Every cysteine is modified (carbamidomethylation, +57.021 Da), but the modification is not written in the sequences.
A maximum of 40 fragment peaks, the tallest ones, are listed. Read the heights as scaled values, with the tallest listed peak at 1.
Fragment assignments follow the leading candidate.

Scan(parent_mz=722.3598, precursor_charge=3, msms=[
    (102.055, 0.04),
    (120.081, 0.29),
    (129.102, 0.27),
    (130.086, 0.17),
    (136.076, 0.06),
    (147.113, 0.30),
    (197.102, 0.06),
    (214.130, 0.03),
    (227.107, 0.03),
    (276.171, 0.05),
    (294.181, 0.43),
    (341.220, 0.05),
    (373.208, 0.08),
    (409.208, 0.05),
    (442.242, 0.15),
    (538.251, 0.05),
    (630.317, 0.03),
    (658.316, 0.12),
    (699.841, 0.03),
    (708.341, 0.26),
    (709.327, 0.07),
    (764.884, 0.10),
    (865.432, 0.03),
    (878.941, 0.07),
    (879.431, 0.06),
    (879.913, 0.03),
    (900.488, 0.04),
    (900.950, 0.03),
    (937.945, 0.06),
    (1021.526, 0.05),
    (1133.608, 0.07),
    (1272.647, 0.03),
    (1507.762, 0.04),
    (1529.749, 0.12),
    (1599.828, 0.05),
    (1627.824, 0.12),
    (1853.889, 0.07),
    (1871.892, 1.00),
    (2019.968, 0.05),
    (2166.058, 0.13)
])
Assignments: 147.113 y1 +K | 294.181 y2 +F | 409.208 y3 +D | 538.251 y4 +E | 865.432 y7 +DLV | 1507.762 y12 | 214.130 b2 +GR | 442.242 b4 +LD | 658.316 b6 +SE | 708.341 b12(2+) | 764.884 b13(2+) +L | 1627.824 b14 +V | 878.941 b15(2+) +E | 1871.892 b16 +D | 129.102 y1-H2O | 130.086 y1-NH3 | 276.171 y2-H2O | 197.102 b2-NH3 | 1853.889 b16-H2O | 630.317 a6 | 1599.828 a14 | 102.055 imm(E) | 120.081 imm(F)
Shortlist: {"GRLDSELRNMQDLVEDFK": "99%"}
Modifications: none | Chemical formula: C91H149N27O32S | Monoisotopic mass: 2164.0583 Da | Precursor error: -0.3 ppm | Bonds covered: 10 of 17 | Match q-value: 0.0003 | Species: Homo sapiens | Observed mass: 2164.058 Da

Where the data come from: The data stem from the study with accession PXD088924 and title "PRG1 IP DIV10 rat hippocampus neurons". Sampled organism(s): Rattus norvegicus. The peptides result from digestion with trypsin. Analysis was carried out on Q Exactive HF-X. Processing: isotope clusters collapsed and converted to charge 1; other peaks left as measured.